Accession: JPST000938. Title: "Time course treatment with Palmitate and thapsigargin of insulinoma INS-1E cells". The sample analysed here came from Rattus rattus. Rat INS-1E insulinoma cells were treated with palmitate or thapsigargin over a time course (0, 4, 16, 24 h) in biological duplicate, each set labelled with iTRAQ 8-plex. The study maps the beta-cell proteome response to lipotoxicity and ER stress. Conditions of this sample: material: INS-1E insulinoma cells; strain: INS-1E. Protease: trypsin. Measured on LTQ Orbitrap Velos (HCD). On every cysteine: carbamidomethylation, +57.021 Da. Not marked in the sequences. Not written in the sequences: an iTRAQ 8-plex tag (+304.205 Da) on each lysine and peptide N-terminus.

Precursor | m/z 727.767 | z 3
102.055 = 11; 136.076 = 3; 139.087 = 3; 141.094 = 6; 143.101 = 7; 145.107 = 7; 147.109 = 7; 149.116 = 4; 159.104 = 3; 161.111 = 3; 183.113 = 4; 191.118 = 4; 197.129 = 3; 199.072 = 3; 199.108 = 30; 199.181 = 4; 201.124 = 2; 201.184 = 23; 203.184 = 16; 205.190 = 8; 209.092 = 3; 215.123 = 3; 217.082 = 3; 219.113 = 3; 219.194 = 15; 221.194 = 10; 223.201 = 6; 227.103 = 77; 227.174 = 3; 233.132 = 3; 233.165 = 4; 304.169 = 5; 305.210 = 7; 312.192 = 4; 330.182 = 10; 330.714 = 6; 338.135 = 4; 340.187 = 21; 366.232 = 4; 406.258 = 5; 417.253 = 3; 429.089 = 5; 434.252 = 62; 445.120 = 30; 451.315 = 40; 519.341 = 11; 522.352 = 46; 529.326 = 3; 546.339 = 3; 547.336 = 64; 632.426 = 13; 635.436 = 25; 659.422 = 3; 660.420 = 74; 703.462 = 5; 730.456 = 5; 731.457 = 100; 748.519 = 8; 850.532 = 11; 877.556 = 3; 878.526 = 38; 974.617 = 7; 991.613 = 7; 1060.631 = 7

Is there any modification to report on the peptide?
No, nothing to report.

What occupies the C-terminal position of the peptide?
The residue is lysine (K).

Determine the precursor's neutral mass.
It is 2180.279 Da, since (m/z − 1.00728) × 3 gives that value.

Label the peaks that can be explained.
{"451.32": "y(1)", "522.35": "y(2)", "635.44": "y(3)", "748.52": "y(4)", "877.56": "y(5)", "974.62": "y(6)", "434.25": "b(1)", "547.34": "b(2)", "660.42": "b(3)", "731.46": "b(4)", "878.53": "b(5)", "991.61": "b(6)", "529.33": "b(2)-H2O", "1060.63": "b(7)-H2O", "406.26": "a(1)", "519.34": "a(2)", "632.43": "a(3)", "703.46": "a(4)", "850.53": "a(5)", "183.11": "int. LS-H2O", "191.12": "int. AF-CO", "199.07": "int. SE-H2O", "199.11": "int. EP-CO", "199.18": "int. LL-CO", "201.12": "int. LS", "209.09": "int. EP-H2O", "217.08": "int. SE", "219.11": "int. AF", "227.10": "int. EP", "227.17": "int. LL", "340.19": "int. PEI", "102.06": "immonium E", "305.21": "whole tag"}

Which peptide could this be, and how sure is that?
ELLAFLSEPEILAK
Probability: 99%

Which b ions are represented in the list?
b1, b2, b3, b4, b5 and b6.

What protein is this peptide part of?
RAB7A interacting MON1-CCZ1 complex subunit 1 (Rimoc1, A0A0G2JVL5, Rattus norvegicus), residues 190 to 203; number of other genes with the same peptide: 1.